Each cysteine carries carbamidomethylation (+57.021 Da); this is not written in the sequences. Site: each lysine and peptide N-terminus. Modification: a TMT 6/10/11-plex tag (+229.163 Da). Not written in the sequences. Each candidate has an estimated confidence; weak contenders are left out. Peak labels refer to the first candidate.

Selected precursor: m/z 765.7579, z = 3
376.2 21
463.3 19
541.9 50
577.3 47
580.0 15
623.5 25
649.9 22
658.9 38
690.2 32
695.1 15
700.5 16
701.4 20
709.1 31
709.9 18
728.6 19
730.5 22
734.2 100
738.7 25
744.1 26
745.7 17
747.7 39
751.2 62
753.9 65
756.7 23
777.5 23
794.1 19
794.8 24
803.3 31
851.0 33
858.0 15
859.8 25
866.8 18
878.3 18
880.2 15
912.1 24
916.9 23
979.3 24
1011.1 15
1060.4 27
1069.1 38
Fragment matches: 376.2 y_1 +K | 463.3 y_2 +S | 577.3 y_3 +N | 690.2 y_4 +L | 777.5 y_5 +S | 878.3 y_6 +T | 979.3 y_7 +T | 580.0 b_8(2+) | 623.5 b_9(2+) +S | 658.9 b_10(2+) +A | 709.1 b_11(2+) +T | 803.3 b_13(2+) +TS | 859.8 b_14(2+) +L | 916.9 b_15(2+) +N | 730.5 y_12-H2O(2+) | 649.9 b_10-H2O(2+) | 851.0 b_14-H2O(2+)
Sequences that fit:
#1 SDRETLLNSATTSLNSK 99%
Modified residues: only the fixed ones
Chemical formula: C90[13C]8H169N25[15N]2O35
Calculated mass: 2294.2483 Da
Mass error: +1.5 ppm
Cleavages seen: 9 of 16
Protein: T-complex protein 1 subunit delta (CCT4, P50991)
Organism: Homo sapiens
Specificity: one end was not made by the enzyme
Stretches of unproven order: S1-N8

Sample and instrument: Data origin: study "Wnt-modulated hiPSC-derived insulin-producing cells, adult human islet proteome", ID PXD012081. Origin (species): Homo sapiens. The sample: run type: fraction series; material: hiPSC-derived pancreatic endocrine cells and adult pancreatic islets (mixed in TMT pool); extract: basic pH reversed-phase peptide fraction. The peptides result from digestion with trypsin. Measured on Orbitrap Fusion (CID). Fragment m/z values are accurate only to about 0.5.